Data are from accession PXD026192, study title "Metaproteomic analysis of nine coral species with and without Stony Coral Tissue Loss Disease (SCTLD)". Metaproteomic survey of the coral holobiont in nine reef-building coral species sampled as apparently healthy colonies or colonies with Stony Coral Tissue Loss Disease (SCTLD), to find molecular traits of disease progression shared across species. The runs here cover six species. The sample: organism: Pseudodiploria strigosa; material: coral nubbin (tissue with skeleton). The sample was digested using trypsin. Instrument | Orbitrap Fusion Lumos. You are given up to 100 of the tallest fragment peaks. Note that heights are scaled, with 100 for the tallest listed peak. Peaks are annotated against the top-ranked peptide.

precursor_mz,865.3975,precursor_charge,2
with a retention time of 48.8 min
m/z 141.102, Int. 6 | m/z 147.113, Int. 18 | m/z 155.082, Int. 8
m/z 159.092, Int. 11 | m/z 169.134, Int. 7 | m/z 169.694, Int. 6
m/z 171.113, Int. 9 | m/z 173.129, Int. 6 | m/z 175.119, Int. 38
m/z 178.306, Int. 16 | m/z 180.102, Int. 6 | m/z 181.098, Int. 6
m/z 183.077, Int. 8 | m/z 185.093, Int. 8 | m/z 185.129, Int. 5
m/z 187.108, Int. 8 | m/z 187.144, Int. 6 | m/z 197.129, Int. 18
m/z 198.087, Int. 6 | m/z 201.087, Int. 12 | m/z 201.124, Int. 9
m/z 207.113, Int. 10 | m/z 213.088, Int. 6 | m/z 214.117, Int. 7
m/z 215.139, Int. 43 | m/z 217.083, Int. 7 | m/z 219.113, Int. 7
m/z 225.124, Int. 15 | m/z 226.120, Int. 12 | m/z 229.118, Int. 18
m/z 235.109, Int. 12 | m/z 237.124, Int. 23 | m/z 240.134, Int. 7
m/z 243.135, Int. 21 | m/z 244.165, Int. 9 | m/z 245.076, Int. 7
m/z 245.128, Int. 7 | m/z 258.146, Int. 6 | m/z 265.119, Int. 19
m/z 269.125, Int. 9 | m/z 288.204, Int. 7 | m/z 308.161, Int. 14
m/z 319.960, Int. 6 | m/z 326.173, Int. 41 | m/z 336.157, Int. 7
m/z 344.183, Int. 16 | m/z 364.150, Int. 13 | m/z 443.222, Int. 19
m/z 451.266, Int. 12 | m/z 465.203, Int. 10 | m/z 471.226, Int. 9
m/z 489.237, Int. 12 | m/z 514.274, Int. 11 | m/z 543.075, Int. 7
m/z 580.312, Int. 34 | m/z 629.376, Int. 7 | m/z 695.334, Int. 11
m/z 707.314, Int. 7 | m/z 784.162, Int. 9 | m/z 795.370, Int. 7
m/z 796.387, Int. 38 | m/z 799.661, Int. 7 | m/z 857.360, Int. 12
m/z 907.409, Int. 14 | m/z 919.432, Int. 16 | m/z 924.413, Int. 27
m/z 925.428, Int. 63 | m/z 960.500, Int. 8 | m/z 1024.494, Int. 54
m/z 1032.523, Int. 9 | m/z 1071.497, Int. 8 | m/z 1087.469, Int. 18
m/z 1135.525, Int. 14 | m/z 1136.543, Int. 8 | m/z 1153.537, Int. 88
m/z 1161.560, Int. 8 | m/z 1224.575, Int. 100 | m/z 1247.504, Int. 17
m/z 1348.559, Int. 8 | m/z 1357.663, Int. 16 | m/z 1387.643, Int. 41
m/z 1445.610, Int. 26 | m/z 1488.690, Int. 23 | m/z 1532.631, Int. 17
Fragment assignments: y1 = 175.119, y2 = 288.204, y3 = 451.266, y4 = 580.312, y5 = 695.334, y6 = 796.387, y7 = 925.428, y8 = 1024.494, y9 = 1153.537, y10 = 1224.575, y11 = 1387.643, b2 = 229.118, y7-H2O = 907.409, y9-H2O = 1135.525, a2 = 201.124, int(YAE) = 364.150
Proposed peptide: DLNYAEVETDEYLR, probability 90%
PTMs: none
Chemical formula: C75H112N18O29
Monoisotopic mass: 1728.7843 Da
Share of listed intensity explained: 41%
Cleavages seen: 12 of 13
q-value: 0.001
Observed mass: 1728.780 Da
Residues the ladder does not order: D1-L2